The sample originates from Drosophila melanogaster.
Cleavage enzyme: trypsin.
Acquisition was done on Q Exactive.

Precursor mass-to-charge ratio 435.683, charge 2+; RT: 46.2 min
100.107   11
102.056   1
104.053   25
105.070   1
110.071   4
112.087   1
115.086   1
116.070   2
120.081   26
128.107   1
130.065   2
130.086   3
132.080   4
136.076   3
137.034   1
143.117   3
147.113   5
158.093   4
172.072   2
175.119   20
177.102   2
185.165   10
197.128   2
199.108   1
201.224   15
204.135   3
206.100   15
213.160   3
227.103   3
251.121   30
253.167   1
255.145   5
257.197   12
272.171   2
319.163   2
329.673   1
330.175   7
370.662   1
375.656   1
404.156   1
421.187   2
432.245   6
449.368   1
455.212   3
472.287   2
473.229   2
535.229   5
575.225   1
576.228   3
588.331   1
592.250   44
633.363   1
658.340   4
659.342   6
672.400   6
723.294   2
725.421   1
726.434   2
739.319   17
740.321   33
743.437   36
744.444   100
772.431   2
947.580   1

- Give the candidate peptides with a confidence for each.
  * MFGNMDR [99%]

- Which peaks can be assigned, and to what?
  592.250 [y5] | 251.121 [a2] | 120.081 [immonium F] | 104.053 [immonium M] | 175.119 [y1] | 739.319 [y6] | 535.229 [y4] | 158.093 [y1-NH3] | 421.187 [y3] | 112.087 [immonium R-NH3] | 575.225 [y5-NH3] | 404.156 [y3-NH3]

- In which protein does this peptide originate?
  GH26702p (CG4669, Q961F4), residues 488 to 494 (not unique: other genes encoding it, 1).

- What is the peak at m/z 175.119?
  m/z 175.119 is y1: the last residue (R), charge 1+.